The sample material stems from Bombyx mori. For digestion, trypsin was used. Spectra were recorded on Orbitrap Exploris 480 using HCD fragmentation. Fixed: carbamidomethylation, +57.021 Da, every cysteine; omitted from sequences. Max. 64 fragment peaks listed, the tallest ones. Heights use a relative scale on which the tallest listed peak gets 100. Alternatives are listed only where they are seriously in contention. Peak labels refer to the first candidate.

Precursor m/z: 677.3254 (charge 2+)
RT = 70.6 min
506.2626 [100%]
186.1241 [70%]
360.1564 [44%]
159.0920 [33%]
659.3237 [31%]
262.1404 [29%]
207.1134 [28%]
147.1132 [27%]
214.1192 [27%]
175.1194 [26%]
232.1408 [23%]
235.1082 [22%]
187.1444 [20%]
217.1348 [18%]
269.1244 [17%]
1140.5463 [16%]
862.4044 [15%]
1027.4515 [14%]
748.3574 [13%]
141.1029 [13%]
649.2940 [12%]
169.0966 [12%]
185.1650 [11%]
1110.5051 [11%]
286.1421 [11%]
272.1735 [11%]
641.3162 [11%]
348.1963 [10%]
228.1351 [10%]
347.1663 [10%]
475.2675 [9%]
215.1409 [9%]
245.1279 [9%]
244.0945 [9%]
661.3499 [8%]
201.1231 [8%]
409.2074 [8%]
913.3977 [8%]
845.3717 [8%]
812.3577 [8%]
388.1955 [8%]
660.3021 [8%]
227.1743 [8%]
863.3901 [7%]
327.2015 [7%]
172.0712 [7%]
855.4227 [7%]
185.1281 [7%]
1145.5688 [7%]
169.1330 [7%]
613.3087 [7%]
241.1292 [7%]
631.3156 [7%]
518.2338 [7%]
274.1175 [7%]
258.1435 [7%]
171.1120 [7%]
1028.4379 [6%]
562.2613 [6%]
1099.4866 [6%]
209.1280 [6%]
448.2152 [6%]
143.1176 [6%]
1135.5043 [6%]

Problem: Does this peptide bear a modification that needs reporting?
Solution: No reportable modification.

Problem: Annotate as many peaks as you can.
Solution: {"147.1132": "y1 +K", "262.1404": "y2 +D", "448.2152": "y3 +W", "562.2613": "y4 +N", "649.2940": "y5 +S", "812.3577": "y6 +Y", "913.3977": "y7 +T", "1027.4515": "y8 +N", "1140.5463": "y9 +L", "214.1192": "b2 +NV", "327.2015": "b3 +L", "186.1241": "a2", "159.0920": "W immonium"}

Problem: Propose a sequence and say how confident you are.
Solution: NVLNTYSNWDK
Match probability: 99%
Close rivals: none

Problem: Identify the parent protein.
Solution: Alpha-mannosidase (A0A8R2ALX3), residues 776 to 786; it is shared, with other genes numbering 1.

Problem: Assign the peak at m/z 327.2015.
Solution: The ion at m/z 327.2015 is b3, corresponding to the first 3 residues (NVL), charge 1+.

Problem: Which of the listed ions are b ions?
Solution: b2 and b3.